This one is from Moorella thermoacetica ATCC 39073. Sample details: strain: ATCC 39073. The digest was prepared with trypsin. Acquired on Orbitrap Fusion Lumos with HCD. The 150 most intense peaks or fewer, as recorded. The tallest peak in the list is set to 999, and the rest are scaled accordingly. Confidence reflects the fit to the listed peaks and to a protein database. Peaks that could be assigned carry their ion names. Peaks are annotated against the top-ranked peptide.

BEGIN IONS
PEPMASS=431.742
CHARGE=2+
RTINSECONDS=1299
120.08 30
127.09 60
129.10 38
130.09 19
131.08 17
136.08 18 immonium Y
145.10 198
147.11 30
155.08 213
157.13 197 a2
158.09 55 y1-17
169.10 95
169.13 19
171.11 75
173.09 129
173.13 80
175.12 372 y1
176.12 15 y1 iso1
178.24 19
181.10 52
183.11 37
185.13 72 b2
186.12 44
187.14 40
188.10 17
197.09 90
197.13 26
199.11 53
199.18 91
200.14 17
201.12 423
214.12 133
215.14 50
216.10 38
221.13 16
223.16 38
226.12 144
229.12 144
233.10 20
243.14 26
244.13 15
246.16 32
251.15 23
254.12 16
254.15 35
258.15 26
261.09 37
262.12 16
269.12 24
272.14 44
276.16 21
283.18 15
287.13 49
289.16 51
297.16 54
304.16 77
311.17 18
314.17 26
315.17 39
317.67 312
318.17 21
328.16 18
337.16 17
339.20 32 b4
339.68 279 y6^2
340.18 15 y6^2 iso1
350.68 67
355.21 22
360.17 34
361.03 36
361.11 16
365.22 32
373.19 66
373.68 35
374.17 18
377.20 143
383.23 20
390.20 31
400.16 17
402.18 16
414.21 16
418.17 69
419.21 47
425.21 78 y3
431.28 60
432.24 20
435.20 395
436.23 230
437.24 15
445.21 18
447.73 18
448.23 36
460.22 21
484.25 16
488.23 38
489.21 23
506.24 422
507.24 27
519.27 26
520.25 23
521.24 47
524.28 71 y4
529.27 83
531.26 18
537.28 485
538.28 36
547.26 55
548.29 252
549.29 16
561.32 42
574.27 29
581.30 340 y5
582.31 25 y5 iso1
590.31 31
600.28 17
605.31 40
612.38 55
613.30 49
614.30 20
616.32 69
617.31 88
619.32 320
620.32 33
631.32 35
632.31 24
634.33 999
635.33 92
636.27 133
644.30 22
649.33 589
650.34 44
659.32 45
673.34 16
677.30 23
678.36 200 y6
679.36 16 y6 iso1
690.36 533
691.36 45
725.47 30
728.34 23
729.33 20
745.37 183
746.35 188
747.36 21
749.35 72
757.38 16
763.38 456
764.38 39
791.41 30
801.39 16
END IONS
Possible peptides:
1. IAPGVYSR	0.80
Observed mass: 861.469 Da